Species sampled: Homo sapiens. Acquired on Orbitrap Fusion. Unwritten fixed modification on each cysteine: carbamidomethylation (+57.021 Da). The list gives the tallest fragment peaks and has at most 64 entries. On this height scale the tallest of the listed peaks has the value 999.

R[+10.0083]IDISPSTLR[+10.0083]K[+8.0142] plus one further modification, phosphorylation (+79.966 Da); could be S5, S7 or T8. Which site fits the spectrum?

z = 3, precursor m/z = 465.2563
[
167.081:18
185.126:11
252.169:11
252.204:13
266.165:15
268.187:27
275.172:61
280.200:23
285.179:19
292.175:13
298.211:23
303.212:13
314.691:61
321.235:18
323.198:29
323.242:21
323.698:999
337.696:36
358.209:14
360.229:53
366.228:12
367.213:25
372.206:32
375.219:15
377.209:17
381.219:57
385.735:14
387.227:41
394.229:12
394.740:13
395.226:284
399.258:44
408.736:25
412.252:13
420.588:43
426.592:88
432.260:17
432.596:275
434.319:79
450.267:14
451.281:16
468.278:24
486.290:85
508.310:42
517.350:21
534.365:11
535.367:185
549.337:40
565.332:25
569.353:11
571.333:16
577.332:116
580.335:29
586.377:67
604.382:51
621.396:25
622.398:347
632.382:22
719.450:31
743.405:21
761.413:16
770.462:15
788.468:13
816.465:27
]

R[+10.0083]IDIS[+79.9663]PSTLR[+10.0083]K[+8.0142], with S5 as the site. y6++ at 360.229, y5+ at 622.398 and y6+ at 719.450 will fit S5 but will not fit S7. S5, not T8, is consistent with y6++ at 360.229, y4+ at 535.367 and y5+ at 622.398.

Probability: 99%
Marked peaks: 252.204 -> a2+, 268.187 -> y4++, 280.200 -> b2+, 321.235 -> y2+, 337.696 -> b6-H3PO4++, 360.229 -> y6++, 394.740 -> y7-H3PO4++, 395.226 -> b3+, 432.596 -> precursor-H3PO4+++, 434.319 -> y3+, 451.281 -> y8-H3PO4++, 468.278 -> int STLR[+10.0083], 508.310 -> b4+, 517.350 -> y4-H2O+, 535.367 -> y4+, 565.332 -> y10-H3PO4++, 571.333 -> b10-H3PO4++, 577.332 -> b5-H3PO4+, 604.382 -> y5-H2O+, 622.398 -> y5+, 719.450 -> y6+, 761.413 -> b7-H3PO4+, 788.468 -> y7-H3PO4+